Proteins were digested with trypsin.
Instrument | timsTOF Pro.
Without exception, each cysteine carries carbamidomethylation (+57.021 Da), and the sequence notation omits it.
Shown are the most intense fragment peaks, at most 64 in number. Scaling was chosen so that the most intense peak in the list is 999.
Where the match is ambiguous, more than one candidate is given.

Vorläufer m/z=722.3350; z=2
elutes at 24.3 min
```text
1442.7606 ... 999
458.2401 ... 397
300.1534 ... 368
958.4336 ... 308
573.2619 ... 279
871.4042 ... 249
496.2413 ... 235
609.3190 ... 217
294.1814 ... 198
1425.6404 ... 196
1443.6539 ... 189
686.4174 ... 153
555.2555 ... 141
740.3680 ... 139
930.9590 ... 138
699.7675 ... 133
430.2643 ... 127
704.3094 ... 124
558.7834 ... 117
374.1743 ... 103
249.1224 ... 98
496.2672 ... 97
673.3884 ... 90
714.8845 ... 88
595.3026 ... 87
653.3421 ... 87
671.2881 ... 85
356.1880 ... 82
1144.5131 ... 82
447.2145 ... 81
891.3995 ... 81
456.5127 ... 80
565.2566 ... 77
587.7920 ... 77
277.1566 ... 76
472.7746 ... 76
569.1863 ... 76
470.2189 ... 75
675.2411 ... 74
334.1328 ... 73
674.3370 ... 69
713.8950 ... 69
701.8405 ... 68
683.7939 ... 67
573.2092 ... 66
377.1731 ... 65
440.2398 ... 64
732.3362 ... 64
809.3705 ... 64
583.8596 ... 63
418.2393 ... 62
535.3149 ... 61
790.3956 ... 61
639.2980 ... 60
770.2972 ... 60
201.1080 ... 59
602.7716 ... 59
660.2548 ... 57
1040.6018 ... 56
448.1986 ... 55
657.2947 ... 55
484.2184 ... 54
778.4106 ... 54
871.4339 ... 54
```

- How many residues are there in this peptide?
  It has 12 residues.

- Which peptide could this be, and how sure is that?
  {"LADWSMMLSDFK": "very high"}

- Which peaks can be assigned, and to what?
  m/z 294.1814: y2
m/z 496.2413: y4
m/z 609.3190: y5
m/z 740.3680: y6
m/z 871.4042: y7
m/z 958.4336: y8
m/z 1144.5131: y9
m/z 300.1534: b3
m/z 573.2619: b5
m/z 704.3094: b6
m/z 277.1566: y2-NH3
m/z 555.2555: b5-H2O
m/z 1443.6539: prec